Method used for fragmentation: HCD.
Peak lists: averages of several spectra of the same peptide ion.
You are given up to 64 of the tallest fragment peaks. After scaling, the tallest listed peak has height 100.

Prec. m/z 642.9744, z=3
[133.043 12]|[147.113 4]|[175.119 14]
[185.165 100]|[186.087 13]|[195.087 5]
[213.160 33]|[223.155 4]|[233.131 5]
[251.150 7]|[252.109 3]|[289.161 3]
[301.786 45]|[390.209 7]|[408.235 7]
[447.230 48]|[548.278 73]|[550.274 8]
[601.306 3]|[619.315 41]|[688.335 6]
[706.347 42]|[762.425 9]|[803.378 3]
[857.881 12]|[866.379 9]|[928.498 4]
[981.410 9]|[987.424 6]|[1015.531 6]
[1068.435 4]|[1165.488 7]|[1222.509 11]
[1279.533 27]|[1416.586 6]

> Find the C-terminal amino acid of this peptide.
Arginine, written R.

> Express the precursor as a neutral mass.
Computed: 1925.901 Da. Method: (m/z − 1.00728) × 3.

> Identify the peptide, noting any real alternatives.
VLGQLHGGPSS[+27.9949]C[+57.0215]SATGTNR (95%)

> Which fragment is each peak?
[(133.043, "immonium C(cam)"), (175.119, "y1+"), (185.165, "a2+"), (186.087, "internal-GQ"), (195.087, "internal-HG"), (213.160, "b2+"), (223.155, "internal-LH-CO"), (251.150, "internal-LH"), (252.109, "internal-HGG"), (289.161, "y2+"), (390.209, "y3+"), (447.230, "y4+"), (548.278, "y5+"), (601.306, "y6-H2O+"), (619.315, "y6+"), (688.335, "y7-H2O+"), (706.347, "y7+"), (762.425, "b8+"), (857.881, "y17++"), (866.379, "y8+"), (928.498, "b10-H2O+"), (981.410, "y9+"), (1068.435, "y10+"), (1165.488, "y11+"), (1222.509, "y12+"), (1279.533, "y13+"), (1416.586, "y14+")]

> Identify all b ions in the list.
b2 and b8.